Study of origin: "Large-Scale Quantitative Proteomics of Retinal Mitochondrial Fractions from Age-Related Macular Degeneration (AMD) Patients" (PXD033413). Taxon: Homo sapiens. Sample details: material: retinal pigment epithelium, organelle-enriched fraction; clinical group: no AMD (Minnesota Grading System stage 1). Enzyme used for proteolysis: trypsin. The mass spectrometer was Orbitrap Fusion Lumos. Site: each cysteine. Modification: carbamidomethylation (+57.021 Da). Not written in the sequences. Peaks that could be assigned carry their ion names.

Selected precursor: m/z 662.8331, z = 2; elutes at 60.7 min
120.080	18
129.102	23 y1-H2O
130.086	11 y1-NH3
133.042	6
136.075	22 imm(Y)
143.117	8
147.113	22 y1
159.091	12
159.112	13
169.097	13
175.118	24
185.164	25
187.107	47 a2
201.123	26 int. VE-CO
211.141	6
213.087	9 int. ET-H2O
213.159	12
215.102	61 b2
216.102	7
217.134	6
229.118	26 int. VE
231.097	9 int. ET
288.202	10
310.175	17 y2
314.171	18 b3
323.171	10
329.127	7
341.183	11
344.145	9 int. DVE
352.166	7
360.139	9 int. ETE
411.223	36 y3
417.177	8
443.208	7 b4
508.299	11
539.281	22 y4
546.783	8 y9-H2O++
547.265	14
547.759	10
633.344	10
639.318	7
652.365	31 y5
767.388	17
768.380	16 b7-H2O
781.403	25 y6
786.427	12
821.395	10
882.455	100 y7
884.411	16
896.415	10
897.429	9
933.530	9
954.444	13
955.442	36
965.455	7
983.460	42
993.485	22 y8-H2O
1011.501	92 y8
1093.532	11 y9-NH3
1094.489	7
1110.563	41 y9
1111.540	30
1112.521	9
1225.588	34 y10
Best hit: VDVETELQTYK
Confidence in the match: 0.99
Molecular formula: C58H93N13O22 | Error: -3.1 ppm